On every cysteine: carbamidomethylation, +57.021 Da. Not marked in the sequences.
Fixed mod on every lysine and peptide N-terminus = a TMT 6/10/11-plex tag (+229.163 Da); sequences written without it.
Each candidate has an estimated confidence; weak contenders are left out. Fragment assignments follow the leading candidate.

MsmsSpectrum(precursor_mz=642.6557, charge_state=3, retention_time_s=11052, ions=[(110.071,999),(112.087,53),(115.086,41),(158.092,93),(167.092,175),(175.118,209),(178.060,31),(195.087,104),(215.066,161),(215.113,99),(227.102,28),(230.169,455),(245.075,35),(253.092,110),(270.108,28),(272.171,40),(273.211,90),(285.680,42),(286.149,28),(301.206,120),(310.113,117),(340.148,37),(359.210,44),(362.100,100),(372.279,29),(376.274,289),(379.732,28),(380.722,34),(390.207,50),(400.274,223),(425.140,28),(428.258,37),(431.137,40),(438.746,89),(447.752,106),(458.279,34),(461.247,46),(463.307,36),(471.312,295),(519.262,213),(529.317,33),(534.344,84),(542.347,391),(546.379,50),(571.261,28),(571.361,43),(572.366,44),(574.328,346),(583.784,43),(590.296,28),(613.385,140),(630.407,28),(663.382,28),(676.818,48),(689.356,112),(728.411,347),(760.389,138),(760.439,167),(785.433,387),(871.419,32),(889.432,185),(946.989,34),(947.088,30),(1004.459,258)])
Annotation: {"110.07": "H immonium", "230.17": "intact tag", "542.35": "b4", "785.43": "b7", "728.41": "b6", "574.33": "y6", "471.31": "b3", "1004.46": "y10", "400.27": "b2", "519.26": "b9(2+)", "175.12": "y1", "889.43": "y9", "167.09": "internal GH-CO", "613.39": "b5", "760.39": "y8", "301.21": "b1", "310.11": "internal DGH", "689.36": "y7", "253.09": "internal HD", "195.09": "internal GH", "215.11": "y2-NH3", "158.09": "y1-NH3", "273.21": "a1", "112.09": "R-NH3 immonium", "390.21": "y4", "676.82": "b12(2+)", "461.25": "y5", "583.78": "b10(2+)", "431.14": "internal DEAD", "245.08": "internal DE", "871.42": "y9-H2O", "372.28": "a2", "571.26": "y11(2+)", "425.14": "internal DGHD", "286.15": "y3-NH3"}
Match: AVAAADGHDEADLASAGR
Probability: 0.99
Runners-up: n/a
Modified residues: only the fixed ones | Bonds covered: 15 of 17 | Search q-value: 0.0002 | Protein match: TOG domain-containing protein (CHLRE_01g015600v5, A0A2K3E5R0) | Order not fixed by the main ion series: S15-G17

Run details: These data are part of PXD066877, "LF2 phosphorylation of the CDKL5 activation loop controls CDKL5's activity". The sample was taken from Chlamydomonas reinhardtii. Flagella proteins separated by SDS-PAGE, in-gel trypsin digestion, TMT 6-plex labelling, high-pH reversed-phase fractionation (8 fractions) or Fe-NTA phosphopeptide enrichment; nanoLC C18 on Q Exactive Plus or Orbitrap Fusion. Sample conditions: method: TMT 6-plex, Q Exactive Plus. The enzyme used for digestion was trypsin. Fragmentation type: HCD.